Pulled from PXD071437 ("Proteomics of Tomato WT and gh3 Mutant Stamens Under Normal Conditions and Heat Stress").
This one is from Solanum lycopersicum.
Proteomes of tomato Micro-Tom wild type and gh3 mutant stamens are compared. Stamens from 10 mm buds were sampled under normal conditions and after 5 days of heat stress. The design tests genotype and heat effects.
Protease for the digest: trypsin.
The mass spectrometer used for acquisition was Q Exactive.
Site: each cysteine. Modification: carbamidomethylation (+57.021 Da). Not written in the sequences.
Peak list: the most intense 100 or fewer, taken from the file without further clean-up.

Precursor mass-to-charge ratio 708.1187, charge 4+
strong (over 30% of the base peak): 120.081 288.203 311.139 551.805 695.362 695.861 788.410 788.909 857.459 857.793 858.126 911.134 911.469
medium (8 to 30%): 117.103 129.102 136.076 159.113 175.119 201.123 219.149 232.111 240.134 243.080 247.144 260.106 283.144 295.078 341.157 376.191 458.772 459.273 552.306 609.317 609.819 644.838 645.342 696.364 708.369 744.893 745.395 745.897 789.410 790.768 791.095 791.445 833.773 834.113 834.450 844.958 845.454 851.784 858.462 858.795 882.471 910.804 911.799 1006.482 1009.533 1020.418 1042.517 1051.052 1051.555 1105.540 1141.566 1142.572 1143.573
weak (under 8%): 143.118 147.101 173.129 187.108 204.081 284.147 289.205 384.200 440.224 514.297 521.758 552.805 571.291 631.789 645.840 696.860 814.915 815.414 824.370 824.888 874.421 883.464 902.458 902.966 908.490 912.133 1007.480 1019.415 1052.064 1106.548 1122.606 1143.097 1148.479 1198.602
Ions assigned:
857.793  y23^3+i
858.126  y23^3+2i
857.459  y23^3
695.362  y12^2
695.861  y12^2+i
911.134  y24^3+i
788.410  y14^2
911.469  y24^3+2i
120.081  imm. F
551.805  y9^2
788.909  y14^2+i
288.203  y2
858.462  y23^3+3i
910.804  y24^3
458.772  y7^2
219.149  internal-FV-CO
260.106  b2
1141.566  b10
790.768  y21^3
911.799  y24^3+3i
644.838  y11^2
552.306  y9^2+i
1142.572  b10+i
201.123  internal-TV
791.095  y21^3+i
175.119  y1
845.454  y15^2+i
744.893  y13^2
1051.555  y19^2+i
645.342  y11^2+i
1051.052  y19^2
745.395  y13^2+i
789.410  y14^2+2i
247.144  internal-FV
696.364  y12^2+2i
232.111  a2
834.450  y22^3+2i
844.958  y15^2
609.317  y10^2
159.113  internal-SV-CO
834.113  y22^3+i
833.773  y22^3
459.273  y7^2+i
745.897  y13^2+2i
609.819  y10^2+i
1143.573  b10+2i
1052.064  y19^2+2i
902.458  y16^2
173.129  internal-TV-CO
289.205  y2+i
902.966  y16^2+i
514.297  y4
552.805  y9^2+2i
187.108  internal-SV
1198.602  b22-NH3^2
645.840  y11^2+2i
696.860  y12^2+3i
571.291  b10^2
Possible identities: {"VCAELRPTVDISVTADADFVRPELR": "99%"}
Mods: only the fixed ones | Theoretical neutral mass: 2828.4491 Da | Intensity explained: 76% | Backbone bonds with an ion: 17 of 24 | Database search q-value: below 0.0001 | Taxon: Solanum lycopersicum | Neutral mass: 2828.446 Da